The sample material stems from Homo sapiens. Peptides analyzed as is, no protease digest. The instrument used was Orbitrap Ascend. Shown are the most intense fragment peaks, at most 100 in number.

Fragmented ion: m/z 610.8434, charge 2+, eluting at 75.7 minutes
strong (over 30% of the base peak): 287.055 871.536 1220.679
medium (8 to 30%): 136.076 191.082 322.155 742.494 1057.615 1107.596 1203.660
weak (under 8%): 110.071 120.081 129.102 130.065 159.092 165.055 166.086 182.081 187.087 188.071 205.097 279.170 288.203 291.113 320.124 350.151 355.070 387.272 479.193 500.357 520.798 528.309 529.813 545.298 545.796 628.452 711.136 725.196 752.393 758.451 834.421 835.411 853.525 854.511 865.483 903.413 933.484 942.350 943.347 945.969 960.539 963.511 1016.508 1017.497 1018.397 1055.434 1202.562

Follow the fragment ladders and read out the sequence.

Charge 2+ and m/z 610.8434 put the neutral mass of the precursor at 1219.672 Da.

y series (read from the C-terminus; start 19.018, water plus a proton):
y2 288.203: +269.185 = perhaps L/I + R (order unknown)
y3 387.272: +99.069 = V
y4 500.357: +113.085 = L/I
y5 628.452: +128.095 = K
y6 742.494: +114.042 = N
y7 871.536: +129.042 = E
y8 1057.615: +186.079 = W
From the last y ion up to MH+: 163.06 = Y

With a proton (1.007) as the starting point, the b ladder from the N-terminus reads:
b2 350.151: +349.144 = perhaps W + Y (order unknown)
b3 479.193: +129.042 = E
b? 834.421: +355.228 = a gap, not read here
b? 933.484: +99.063 = V
What is left from the last b ion to MH+ less water: 269.18 = perhaps L/I + R (order unknown)

That gives YWENKLV[gap 269.185]; these steps do not settle the rest. Any L could be I.

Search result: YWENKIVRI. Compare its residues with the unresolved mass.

The gap of 269.185 is RI, calculated 269.185.
Calculated mass 1219.671 Da; observed 1219.672 Da.

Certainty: 0.99
Assigned peaks: 1220.679 p, 871.536 y7, 1057.615 y8, 742.494 y6, 136.076 imm(Y), 322.155 a2, 350.151 b2, 853.525 y7-H2O, 500.357 y4, 159.092 imm(W), 628.452 y5, 854.511 y7-NH3, 387.272 y3, 288.203 y2, 545.298 b8²⁺, 520.798 y8-NH3²⁺, 479.193 b3, 834.421 b6, 933.484 b7